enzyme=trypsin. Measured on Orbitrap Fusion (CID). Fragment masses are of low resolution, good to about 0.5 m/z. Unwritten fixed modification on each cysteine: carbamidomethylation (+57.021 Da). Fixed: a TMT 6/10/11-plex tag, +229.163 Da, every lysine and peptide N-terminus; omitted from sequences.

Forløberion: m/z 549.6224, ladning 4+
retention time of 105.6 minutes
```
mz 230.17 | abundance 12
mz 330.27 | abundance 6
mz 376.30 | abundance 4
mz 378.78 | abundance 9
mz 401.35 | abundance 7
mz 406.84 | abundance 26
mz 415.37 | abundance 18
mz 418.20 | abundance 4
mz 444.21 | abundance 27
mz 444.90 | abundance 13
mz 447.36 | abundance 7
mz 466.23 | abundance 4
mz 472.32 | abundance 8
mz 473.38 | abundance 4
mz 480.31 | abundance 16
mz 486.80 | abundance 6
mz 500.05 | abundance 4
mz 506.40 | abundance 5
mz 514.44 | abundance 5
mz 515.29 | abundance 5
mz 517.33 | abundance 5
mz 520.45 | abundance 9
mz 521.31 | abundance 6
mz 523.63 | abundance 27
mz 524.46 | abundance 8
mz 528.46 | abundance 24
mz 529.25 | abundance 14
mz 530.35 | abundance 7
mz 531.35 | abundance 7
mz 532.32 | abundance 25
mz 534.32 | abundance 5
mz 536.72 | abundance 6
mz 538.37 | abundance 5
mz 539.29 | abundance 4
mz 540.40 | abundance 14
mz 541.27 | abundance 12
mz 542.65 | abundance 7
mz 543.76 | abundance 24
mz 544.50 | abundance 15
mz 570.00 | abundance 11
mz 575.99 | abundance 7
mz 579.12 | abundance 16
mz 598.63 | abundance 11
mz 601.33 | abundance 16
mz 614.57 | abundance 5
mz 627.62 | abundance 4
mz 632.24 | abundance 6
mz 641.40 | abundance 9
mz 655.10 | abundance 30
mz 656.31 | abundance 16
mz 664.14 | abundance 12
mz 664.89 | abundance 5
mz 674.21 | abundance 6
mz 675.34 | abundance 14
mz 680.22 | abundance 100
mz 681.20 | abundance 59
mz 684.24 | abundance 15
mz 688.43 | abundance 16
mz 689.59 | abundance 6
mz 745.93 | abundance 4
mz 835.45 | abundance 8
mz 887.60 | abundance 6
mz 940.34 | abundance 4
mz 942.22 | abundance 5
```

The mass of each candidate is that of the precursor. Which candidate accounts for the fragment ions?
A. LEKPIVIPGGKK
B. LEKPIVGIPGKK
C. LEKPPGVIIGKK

Candidate B: LEKPIVGIPGKK. Ion matches (b and y): 9 for A, 12 for B and 5 for C.

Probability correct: 0.98
Annotated peaks: y1 = 376.30, b3 2+ = 415.37, a2 or y4 2+ = 444.21, b2 = 472.32, b6 2+ = 570.00, y7 2+ = 579.12, b7 2+ = 598.63, b8 2+ = 655.10, y9 2+ = 684.24, y4 = 887.60